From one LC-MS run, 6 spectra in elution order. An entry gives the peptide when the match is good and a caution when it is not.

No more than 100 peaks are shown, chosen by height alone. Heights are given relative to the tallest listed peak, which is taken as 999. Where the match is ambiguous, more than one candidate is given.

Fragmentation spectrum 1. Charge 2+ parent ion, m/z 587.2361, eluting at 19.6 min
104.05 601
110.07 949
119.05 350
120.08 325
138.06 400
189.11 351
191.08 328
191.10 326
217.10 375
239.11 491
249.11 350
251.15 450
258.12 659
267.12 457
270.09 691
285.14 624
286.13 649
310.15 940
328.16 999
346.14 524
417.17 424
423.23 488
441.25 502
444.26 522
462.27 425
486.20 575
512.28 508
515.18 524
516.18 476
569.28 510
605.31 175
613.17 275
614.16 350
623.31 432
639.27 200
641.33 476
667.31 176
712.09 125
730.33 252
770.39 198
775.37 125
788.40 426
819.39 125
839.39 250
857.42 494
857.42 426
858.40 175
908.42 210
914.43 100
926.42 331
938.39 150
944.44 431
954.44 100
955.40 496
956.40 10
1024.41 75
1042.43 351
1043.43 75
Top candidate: MSS[+79.9663]FEALHTA, 0.90 / MS[+79.9663]SFEALHTA, 0.10
Modifications: phosphorylation on S3 | Peptide ends: one end was not made by the enzyme
Labelled peaks (first sequence):
- imm(M), 104.05
- imm(H), 110.07
- imm(F), 120.08
- y2, 191.10
- int(LH), 251.15
- y3-H2O, 310.15
- y3, 328.16
- y4-H2O, 423.23
- y4, 441.25
- y5, 512.28
- y6-H2O, 623.31
- y6, 641.33
- y7-H2O, 770.39
- y7, 788.40
- y8-H3PO4, 857.42
- y9-H3PO4, 944.44
- y8, 955.40
- y8+i, 956.40
- y9-H2O, 1024.41
- y9, 1042.43
- y9+i, 1043.43

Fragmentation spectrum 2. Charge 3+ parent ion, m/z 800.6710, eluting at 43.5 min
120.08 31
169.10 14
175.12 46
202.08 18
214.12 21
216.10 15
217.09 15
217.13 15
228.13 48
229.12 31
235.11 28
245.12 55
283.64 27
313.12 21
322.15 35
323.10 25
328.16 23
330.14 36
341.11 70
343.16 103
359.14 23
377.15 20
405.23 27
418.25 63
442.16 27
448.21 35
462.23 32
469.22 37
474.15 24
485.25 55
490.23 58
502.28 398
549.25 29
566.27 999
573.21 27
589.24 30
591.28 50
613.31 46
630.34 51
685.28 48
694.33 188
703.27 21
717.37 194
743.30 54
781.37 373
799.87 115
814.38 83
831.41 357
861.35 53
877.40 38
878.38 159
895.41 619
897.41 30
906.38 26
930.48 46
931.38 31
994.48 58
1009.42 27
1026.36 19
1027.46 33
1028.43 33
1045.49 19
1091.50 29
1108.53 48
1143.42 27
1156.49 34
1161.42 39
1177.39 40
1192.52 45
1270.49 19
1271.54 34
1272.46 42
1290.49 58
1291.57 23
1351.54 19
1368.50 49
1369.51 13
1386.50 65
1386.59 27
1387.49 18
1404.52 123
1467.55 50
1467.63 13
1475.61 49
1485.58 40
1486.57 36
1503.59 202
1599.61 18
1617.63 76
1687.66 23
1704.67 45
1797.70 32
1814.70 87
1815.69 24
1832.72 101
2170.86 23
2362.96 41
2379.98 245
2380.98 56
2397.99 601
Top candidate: unassigned

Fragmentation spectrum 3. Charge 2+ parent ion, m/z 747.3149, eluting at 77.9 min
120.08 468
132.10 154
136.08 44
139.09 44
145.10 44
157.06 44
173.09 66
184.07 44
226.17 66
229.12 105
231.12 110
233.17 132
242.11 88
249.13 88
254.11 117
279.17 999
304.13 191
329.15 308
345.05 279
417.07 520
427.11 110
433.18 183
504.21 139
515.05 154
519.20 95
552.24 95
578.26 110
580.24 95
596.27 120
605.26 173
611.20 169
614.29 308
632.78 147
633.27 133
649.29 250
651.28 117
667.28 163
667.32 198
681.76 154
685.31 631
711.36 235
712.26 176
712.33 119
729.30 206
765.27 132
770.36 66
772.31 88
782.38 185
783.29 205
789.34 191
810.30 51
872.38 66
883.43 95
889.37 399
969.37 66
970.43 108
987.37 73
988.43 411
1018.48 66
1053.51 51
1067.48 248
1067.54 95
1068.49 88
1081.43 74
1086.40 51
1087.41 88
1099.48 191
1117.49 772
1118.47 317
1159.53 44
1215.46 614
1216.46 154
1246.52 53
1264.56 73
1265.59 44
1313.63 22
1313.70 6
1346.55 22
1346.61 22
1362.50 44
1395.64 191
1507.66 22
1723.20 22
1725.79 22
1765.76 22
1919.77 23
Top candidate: TASS[+79.9663]PSTAGM[+15.9949]VEFL, 0.65 / TAS[+79.9663]SPSTAGM[+15.9949]VEFL, 0.20 / T[+79.9663]ASSPSTAGM[+15.9949]VEFL, 0.15
Labelled peaks (first sequence):
- imm(F), 120.08
- y1, 132.10
- a2, 145.10
- b2, 173.09
- b3-H2O, 242.11
- y2, 279.17
- int(GM[+15.9949]V), 304.13
- b4-H3PO4, 329.15
- b6, 611.20
- b7-H3PO4, 614.29
- b8-H3PO4, 685.31
- b7, 712.26
- b8-H2O, 765.27
- y7, 782.38
- b8, 783.29
- y8, 883.43
- b10-H3PO4, 889.37
- b10, 987.37
- b11-H3PO4, 988.43
- b11, 1086.40
- b12-H3PO4, 1117.49
- b12, 1215.46
- b12+i, 1216.46
- b13-H3PO4, 1264.56
- b13, 1362.50

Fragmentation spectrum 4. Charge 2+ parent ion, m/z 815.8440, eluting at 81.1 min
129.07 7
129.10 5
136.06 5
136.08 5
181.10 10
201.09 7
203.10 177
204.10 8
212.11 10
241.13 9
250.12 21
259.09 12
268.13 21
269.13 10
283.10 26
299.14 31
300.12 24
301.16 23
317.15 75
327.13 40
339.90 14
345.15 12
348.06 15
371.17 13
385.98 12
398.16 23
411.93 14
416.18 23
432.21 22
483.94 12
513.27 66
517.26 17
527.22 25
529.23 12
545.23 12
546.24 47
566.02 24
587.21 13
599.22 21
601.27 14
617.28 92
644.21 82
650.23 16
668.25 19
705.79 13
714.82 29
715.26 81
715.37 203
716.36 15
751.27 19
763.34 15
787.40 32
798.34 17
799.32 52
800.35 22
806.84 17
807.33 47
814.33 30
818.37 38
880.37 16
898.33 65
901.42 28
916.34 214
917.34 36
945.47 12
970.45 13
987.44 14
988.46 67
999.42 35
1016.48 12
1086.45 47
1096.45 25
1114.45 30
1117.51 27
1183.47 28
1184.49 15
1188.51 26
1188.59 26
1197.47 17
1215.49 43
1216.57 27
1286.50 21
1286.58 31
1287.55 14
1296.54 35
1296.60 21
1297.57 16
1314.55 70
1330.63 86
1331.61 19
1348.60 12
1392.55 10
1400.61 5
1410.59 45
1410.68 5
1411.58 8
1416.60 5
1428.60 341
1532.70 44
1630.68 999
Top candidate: TRS[+79.9663]SSSTEPTSLNPS, 0.30 / TRSS[+79.9663]SSTEPTSLNPS, 0.30 / TRSSS[+79.9663]STEPTSLNPS, 0.15 / TRSSSS[+79.9663]TEPTSLNPS, 0.10 / anything else, 0.15
Labelled peaks (first sequence):
- y2, 203.10
- b2-NH3, 241.13
- y3-H2O, 299.14
- y3-NH3, 300.12
- y3, 317.15
- y5, 517.26
- b5, 599.22
- b6-H2O, 668.25
- b13-H2O²⁺, 705.79
- b13²⁺, 714.82
- y7, 715.37
- b14²⁺, 763.34
- prec-H2O²⁺, 806.84
- prec-NH3²⁺, 807.33
- b8-H3PO4, 818.37
- b8-H2O, 898.33
- b8, 916.34
- b8+i, 917.34
- y9, 945.47
- b10-H3PO4, 1016.48
- a10, 1086.45
- b10-H2O, 1096.45
- b10, 1114.45
- b11-H2O, 1183.47
- b12-H3PO4, 1216.57
- b12-H2O, 1296.54
- b12, 1314.55
- b13-H3PO4, 1330.63
- a13, 1400.61
- b13-H2O, 1410.59
- b13-H2O+i, 1411.58
- b13, 1428.60

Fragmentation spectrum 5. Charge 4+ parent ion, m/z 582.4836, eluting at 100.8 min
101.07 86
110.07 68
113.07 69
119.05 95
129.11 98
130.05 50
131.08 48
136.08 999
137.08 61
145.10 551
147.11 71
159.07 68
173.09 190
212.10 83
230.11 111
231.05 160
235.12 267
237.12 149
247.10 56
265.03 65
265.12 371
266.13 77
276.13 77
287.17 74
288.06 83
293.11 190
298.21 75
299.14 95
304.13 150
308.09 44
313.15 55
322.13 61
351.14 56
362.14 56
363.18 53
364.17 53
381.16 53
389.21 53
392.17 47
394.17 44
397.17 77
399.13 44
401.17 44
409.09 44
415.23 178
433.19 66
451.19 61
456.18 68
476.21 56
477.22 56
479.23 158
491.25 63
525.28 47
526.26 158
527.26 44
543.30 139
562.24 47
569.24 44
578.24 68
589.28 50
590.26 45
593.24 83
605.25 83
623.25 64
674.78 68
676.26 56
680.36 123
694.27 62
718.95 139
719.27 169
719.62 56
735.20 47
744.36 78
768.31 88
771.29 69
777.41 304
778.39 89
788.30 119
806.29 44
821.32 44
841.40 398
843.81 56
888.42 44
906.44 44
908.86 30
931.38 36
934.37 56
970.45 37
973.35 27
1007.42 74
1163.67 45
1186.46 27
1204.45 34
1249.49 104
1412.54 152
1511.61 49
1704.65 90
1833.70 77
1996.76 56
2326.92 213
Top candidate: TAGTYEYYC[+305.0682]EPHQGAGM[+15.9949]K, 0.90
Modifications: glutathionylation on C9 and oxidation on M17
Labelled peaks:
- imm(H), 110.07
- imm(Y), 136.08
- imm(Y)+i, 137.08
- a2, 145.10
- y1, 147.11
- b2, 173.09
- b3, 230.11
- y3-CH4SO, 287.17
- b4-H2O, 313.15
- int(PHQ), 363.18
- y7-NH3²⁺, 364.17
- y5-CH4SO, 415.23
- int(GTYE), 451.19
- int(YEY), 456.18
- b5-H2O, 476.21
- y5, 479.23
- y6-NH3, 590.26
- b6-H2O, 605.25
- y16³⁺, 718.95
- b7-H2O, 768.31
- y11²⁺, 771.29
- y8-CH4SO, 777.41
- y8, 841.40
- y12-H2O²⁺, 843.81
- b8-H2O, 931.38
- y9, 970.45
- y12, 1704.65
- y13, 1833.70
- y14, 1996.76
- prec, 2326.92

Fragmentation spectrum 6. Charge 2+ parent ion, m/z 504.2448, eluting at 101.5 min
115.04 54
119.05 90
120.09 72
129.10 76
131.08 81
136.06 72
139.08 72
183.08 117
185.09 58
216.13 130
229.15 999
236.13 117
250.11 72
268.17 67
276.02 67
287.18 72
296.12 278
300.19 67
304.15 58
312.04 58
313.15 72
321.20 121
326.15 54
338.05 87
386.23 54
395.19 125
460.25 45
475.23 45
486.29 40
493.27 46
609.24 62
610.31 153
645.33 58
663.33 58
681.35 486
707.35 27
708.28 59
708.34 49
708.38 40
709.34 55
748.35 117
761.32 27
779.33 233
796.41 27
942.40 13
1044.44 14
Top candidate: SKS[+79.9663]PEVAPL, 0.95
Modifications: phosphorylation on S3 | Peptide ends: one end was not made by the enzyme
Labelled peaks:
- b2, 216.13
- y2, 229.15
- y3, 300.19
- b5, 609.24
- b6-H3PO4, 610.31
- b7-H3PO4, 681.35
- b7-H2O, 761.32
- b7, 779.33

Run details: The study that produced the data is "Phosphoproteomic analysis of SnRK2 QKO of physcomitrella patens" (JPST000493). Sample details: organism: Physcomitrella patens. Peptides were generated by digestion with trypsin. Spectra were acquired on TripleTOF 5600.